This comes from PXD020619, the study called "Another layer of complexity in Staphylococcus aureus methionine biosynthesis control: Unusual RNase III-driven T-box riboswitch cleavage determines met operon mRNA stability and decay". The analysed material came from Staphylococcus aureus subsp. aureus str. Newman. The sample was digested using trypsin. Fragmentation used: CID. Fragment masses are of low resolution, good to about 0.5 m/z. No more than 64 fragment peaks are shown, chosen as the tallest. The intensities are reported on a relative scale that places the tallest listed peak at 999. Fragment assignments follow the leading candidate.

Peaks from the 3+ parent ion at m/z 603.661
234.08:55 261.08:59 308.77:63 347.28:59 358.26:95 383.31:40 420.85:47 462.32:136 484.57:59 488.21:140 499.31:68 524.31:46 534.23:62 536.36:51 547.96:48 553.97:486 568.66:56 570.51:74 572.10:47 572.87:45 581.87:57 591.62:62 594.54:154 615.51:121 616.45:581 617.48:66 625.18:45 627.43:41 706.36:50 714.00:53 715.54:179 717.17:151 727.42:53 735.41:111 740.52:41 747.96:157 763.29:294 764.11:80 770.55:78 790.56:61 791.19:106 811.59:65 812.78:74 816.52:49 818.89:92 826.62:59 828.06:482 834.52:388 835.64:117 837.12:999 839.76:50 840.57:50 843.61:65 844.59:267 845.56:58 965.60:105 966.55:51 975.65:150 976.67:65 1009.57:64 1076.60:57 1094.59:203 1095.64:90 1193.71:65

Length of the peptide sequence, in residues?
Number of residues: 15.

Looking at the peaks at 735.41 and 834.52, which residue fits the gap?
Subtraction gives 99.11, which matches the residue mass of valine (V) (99.07).

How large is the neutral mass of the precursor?
1807.961 Da, where the mass equals 3 times (m/z − 1.00728).

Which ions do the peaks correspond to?
  308.77 y(5)++
  358.26 y(6)++
  383.31 y(3)+
  488.21 y(8)++
  547.96 b(9)++
  616.45 y(5)+
  617.48 y(5)+ isotope
  706.36 y(12)++
  714.00 b(12)++
  715.54 y(6)+
  735.41 b(6)+
  763.29 y(13)++
  770.55 b(13)++
  816.52 b(7)-H2O+
  818.89 b(14)-H2O++
  828.06 b(14)++
  834.52 b(7)+
  835.64 b(7)+ isotope
  837.12 y(14)++
  844.59 y(7)+
  845.56 y(7)+ isotope
  965.60 b(8)+
  966.55 b(8)+ isotope
  975.65 y(8)+
  976.67 y(8)+ isotope
  1076.60 b(9)-H2O+
  1094.59 b(9)+
  1095.64 b(9)+ isotope
  1193.71 b(10)+

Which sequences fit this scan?
K(+8)FNYSSVMEVPK(+8)IDK(+8)
Probability correct: 99%

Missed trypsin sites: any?
No.